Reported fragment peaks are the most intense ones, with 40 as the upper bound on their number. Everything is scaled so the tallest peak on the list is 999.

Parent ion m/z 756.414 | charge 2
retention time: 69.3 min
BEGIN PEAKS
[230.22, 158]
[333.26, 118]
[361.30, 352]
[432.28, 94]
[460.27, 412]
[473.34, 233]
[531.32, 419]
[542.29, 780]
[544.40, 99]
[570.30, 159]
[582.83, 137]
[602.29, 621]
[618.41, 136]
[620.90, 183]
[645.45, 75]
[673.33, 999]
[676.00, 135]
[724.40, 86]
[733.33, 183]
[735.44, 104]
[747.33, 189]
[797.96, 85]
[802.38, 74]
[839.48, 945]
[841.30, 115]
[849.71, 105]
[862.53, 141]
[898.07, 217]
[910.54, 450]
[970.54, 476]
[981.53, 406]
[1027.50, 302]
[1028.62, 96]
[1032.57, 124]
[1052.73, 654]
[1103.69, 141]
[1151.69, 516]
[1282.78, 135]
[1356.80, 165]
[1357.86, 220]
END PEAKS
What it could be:
- (+229.16)-MVAAAPAEGPAAAR	99%
Modified residues: a TMT 6/10/11-plex tag on the N-terminus | Theoretical neutral mass: 1510.8129 Da | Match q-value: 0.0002 | From protein: polynucleotide adenylyltransferase (PAPYR_7757, A0ABQ8UFN2) | Organism: Paratrimastix pyriformis | Neutral mass: 1510.813 Da | Residues the ladder does not order: P6-A7, P10-R14
Fragment matches: a1+ 333.26 | b1+ 361.30 | a2+ 432.28 | b2+ 460.27 | b3+ 531.32 | y6+ 542.29 | b4+ 602.29 | a5+ 645.45 | b5+ 673.33 | y8-H2O+ 724.40 | prec-H2O++ 747.33 | y9+ 839.48 | b7+ 841.30 | y10+ 910.54 | b8+ 970.54 | y11+ 981.53 | b9+ 1027.50 | b9+ iso1 1028.62 | y12+ 1052.73 | y13+ 1151.69

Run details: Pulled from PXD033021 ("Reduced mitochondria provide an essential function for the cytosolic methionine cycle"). In terms of species, the sample is from Paratrimastix pyriformis. Conditions of this sample: material: cells; tmt channels: differential centrifugation subcellular fractions (LOPIT). Cleaved with trypsin. Run on Orbitrap Fusion, fragmented with CID. Low-resolution MS/MS; allow 0.5 m/z on fragment masses.